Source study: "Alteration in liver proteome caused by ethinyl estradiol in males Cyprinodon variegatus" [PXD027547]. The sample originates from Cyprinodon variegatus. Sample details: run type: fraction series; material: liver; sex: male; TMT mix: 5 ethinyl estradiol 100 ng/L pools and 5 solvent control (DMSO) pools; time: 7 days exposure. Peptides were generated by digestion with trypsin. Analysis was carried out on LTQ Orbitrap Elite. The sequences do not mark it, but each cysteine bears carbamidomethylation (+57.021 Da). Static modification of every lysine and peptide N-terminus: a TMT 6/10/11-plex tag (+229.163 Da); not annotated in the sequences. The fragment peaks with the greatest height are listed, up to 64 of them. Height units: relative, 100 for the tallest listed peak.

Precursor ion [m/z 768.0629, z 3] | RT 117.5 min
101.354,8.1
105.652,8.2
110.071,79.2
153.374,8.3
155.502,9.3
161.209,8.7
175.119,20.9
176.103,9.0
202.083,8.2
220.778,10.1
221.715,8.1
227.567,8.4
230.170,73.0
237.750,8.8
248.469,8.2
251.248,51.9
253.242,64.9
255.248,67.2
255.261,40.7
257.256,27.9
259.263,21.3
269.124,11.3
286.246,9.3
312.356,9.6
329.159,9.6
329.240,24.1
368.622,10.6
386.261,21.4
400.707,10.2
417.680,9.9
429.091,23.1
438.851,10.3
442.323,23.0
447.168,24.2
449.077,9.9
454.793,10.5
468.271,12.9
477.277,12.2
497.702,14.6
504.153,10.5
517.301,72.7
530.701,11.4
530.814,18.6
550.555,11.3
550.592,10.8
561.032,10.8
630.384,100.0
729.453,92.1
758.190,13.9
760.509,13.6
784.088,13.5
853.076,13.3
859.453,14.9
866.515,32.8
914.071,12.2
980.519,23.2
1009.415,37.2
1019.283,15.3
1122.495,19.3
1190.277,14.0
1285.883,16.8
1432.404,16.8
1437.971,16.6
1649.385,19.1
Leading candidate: GVMIVHSNLIAGMTGQCER
Confidence: 98%
Mods: only the fixed ones; Chemical formula: C93[13C]4H165N28[15N]O29S3; Calculated monoisotopic mass: 2301.1595 Da; Mass error: +3.2 ppm; Cleavages seen: 9 of 18
Matched peaks: 175.119 y1, 1009.415 y9, 1122.495 y10, 386.261 b2, 517.301 b3, 630.384 b4, 729.453 b5, 866.515 b6, 477.277 b7^2+, 447.168 y3-17, 468.271 b7-18^2+, 110.071 imm. H, 230.170 tag ion